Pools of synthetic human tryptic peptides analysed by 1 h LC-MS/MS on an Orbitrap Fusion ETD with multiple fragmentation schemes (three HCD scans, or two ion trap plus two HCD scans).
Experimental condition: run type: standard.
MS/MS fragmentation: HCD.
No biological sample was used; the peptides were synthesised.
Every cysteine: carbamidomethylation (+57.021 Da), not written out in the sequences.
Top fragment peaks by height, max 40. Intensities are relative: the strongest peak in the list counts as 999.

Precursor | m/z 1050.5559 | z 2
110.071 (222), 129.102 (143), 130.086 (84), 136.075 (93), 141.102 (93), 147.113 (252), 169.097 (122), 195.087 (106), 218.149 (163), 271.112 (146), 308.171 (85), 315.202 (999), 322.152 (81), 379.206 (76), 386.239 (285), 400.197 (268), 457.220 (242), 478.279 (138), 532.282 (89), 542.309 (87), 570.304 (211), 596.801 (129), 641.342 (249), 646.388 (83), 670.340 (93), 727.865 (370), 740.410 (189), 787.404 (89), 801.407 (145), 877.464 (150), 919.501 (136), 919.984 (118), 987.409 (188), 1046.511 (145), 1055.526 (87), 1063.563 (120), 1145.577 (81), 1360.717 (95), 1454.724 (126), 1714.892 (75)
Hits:
#1 YVHGIAVHWYLDFLAPAK - 0.99
Modified residues: none
Monoisotopic mass: 2099.0993 Da
Matched intensity: 82%
Bonds covered: 15 of 17
Order not fixed by the main ion series: Y1-V2, Y10-L11
Fragment assignments:
- 110.071: H immonium
- 129.102: y1-18
- 130.086: y1-17
- 136.075: Y immonium
- 141.102: int AP-28
- 147.113: y1
- 169.097: int AP
- 195.087: int HG
- 218.149: y2
- 308.171: int HGI
- 315.202: y3
- 379.206: int HGIA
- 386.239: y4
- 400.197: b3
- 457.220: b4
- 532.282: b9^2
- 542.309: a5
- 570.304: b5
- 641.342: b6
- 646.388: y6
- 670.340: b11^2
- 727.865: b12^2
- 740.410: b7
- 801.407: b13^2
- 877.464: b8
- 919.501: y16^2
- 1063.563: b9
- 1360.717: y11
- 1454.724: b12
- 1714.892: b14